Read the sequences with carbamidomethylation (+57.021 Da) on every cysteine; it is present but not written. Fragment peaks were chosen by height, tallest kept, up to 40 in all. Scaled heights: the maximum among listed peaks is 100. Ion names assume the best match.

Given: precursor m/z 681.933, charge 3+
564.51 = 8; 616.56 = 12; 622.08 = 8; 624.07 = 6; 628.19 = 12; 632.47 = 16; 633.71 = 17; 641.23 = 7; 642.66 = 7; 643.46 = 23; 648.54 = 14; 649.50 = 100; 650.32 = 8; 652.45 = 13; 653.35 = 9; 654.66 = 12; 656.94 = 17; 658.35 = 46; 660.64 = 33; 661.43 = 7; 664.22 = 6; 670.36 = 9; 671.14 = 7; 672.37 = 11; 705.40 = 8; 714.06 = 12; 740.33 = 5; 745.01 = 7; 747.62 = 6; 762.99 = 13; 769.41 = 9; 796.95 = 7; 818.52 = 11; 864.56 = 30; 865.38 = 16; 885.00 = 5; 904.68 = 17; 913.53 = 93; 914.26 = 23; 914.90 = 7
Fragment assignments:
649.50,precursor-H3PO4+++
913.53,y18++
658.35,y19+++
864.56,y18-H3PO4++
762.99,y15++
714.06,y15-H3PO4++
705.40,y14++
745.01,b15++
885.00,y17++
Best hit: AM[+15.9949]GDEDSDESGGGS[+79.9663]PKPSPK 0.35; AM[+15.9949]GDEDS[+79.9663]DESGGGSPKPSPK 0.20; AM[+15.9949]GDEDSDESGGGSPKPS[+79.9663]PK 0.15; AM[+15.9949]GDEDSDES[+79.9663]GGGSPKPSPK 0.15
Same sequence; the site is what is uncertain.
From protein: Disks large-associated protein 4 (Dlgap4, B1AZP2) | Protein positions: 371-390 | Organism: Mus musculus | Neutral mass: 2042.777 Da

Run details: The sample under study is from Mus musculus. Conditions of this sample: material: hippocampus; time: 9 months of age; extract: TiO2-enriched phosphopeptides. Proteins were subjected to digestion with trypsin. Spectra from LTQ Orbitrap Elite, fragmentation method CID. Fragment masses are of low resolution, good to about 0.5 m/z.